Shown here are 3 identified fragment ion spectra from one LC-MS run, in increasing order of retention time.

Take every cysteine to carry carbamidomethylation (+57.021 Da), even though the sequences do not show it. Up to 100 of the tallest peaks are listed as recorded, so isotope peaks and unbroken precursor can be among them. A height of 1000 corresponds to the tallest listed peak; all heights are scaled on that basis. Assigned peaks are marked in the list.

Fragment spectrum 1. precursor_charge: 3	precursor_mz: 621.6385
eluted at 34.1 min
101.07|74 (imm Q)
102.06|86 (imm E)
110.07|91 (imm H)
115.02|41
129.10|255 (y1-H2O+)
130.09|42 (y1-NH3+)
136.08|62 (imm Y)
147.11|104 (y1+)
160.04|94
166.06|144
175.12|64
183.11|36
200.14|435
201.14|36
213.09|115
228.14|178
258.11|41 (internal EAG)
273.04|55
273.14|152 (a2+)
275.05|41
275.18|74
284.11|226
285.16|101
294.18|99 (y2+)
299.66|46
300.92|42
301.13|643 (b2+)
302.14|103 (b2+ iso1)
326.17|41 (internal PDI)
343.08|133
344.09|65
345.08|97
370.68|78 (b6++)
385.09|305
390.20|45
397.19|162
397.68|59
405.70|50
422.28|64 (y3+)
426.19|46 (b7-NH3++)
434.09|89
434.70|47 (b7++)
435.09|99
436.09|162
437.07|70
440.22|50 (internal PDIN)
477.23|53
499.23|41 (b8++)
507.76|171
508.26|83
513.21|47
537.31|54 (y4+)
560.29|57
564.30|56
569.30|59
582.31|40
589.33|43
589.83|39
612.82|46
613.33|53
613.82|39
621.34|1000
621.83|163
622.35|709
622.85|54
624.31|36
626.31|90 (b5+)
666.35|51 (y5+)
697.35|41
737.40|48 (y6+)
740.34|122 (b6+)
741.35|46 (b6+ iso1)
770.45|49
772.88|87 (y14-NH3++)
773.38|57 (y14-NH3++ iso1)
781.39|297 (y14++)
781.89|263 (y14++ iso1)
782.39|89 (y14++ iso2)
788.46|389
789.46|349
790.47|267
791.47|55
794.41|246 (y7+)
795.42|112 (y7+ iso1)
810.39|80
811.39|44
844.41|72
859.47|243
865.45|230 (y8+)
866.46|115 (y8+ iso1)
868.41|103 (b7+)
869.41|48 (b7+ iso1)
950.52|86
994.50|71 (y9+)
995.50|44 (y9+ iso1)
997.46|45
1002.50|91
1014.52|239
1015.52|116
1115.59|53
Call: YHPDINQEAGAEDKFK selected as M+1 [very high]
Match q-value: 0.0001 | Precursor neutral mass: 1861.894 Da (M+1 peak)

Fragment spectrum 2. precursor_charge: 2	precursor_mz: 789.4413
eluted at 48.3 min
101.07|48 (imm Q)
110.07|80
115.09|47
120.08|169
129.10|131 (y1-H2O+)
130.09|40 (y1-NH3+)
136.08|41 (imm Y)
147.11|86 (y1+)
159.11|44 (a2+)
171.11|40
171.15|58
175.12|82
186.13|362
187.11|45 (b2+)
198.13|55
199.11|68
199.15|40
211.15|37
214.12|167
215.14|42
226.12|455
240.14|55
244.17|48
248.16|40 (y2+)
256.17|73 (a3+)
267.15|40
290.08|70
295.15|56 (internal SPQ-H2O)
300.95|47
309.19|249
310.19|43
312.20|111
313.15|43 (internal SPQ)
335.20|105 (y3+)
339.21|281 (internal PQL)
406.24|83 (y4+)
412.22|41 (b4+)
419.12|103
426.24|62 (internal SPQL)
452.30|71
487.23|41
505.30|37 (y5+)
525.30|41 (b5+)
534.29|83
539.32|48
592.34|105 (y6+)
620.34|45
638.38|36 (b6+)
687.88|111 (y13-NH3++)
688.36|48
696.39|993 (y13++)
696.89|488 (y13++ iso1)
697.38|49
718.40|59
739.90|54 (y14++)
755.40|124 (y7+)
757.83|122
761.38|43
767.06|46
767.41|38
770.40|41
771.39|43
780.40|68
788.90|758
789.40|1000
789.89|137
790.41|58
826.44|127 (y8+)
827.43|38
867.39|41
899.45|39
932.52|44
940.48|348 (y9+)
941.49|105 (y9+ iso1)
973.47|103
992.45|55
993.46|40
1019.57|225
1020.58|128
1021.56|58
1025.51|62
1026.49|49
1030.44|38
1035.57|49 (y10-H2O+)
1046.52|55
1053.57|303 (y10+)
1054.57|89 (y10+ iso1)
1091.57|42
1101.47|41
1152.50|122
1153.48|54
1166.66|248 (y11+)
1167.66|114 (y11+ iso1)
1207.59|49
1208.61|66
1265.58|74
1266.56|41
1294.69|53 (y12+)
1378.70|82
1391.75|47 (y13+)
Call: VSPQLLNAYSVASTK [very high]
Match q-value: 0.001 | Precursor neutral mass: 1576.868 Da | Termini: one end was not made by the enzyme

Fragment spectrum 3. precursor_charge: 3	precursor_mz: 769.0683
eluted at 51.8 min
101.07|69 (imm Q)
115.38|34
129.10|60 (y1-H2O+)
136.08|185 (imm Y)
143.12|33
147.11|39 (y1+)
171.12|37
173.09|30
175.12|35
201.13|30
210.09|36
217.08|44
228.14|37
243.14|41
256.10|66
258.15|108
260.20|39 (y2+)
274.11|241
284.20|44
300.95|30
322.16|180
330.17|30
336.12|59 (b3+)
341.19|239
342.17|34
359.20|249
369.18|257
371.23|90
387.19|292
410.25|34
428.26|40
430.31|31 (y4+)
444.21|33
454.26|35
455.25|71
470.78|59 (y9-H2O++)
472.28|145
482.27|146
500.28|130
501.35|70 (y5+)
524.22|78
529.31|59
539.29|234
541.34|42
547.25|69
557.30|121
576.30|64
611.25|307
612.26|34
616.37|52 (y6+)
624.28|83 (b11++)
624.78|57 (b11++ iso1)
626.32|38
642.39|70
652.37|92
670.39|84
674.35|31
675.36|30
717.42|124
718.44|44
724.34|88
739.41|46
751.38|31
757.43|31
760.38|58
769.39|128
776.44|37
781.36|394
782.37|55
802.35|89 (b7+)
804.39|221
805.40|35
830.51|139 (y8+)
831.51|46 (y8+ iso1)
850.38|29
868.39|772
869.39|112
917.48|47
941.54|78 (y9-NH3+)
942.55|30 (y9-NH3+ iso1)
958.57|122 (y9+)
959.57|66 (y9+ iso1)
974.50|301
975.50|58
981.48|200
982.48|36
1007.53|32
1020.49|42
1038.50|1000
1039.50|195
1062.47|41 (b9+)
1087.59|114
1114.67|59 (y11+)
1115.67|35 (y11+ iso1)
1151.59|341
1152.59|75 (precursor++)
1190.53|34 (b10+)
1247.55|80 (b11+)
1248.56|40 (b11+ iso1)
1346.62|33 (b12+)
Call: DGYVEHTPYQGVQLTDAGLLK selected as M+1 [very high]
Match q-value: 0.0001 | Precursor neutral mass: 2304.183 Da (M+1 peak)

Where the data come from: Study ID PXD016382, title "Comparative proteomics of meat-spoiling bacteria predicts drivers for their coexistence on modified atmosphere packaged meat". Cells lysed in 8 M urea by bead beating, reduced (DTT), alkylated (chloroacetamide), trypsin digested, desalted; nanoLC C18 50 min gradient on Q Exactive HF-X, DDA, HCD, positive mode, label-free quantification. Recorded for this sample: material: bacterial cells; medium: meat simulation medium; time: exponential growth phase. Protease used: trypsin. Tandem mass spectra were obtained on Q Exactive HF-X by means of HCD fragmentation.